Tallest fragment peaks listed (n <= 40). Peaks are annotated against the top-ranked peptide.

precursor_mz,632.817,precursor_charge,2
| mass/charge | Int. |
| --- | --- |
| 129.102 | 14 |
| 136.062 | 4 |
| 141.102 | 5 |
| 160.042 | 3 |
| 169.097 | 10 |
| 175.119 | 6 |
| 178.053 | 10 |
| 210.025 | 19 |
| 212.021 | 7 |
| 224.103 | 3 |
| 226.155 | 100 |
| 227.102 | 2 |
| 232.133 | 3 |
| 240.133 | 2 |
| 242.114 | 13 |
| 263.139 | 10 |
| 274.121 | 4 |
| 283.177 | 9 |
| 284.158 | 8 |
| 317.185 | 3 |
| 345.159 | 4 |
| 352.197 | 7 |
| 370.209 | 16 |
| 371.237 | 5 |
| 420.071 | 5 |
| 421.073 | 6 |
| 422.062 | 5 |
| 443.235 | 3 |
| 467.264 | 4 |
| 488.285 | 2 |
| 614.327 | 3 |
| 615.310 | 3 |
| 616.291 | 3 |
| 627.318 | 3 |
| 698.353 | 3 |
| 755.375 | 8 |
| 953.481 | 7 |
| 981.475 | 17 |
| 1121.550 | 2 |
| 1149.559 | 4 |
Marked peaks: y3+ +PAP (284.158) | b5+ (443.235) | b7+ +PS (627.318) | b8+ +A (698.353) | b9+ +G (755.375) | b11+ +PE (981.475) | b13+ +PA (1149.559) | y2-H2O+ (169.097) | a11+ (953.481)
Proposed peptide: RASGAPSAGPEPAP (prob. 0.90)
Theoretical neutral mass: 1263.6208 Da
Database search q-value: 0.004
Observed mass: 1263.619 Da
Order taken from the database: R1-A5, P6-S7, P10-E11, P12-A13

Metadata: This sample is of Homo sapiens origin. Sample details: material: subcutaneous abdominal adipose tissue; clinical group: morbid obesity; time: baseline (at surgery). The proteins had been digested by trypsin. Spectra were acquired by HCD fragmentation; the instrument was Q Exactive HF.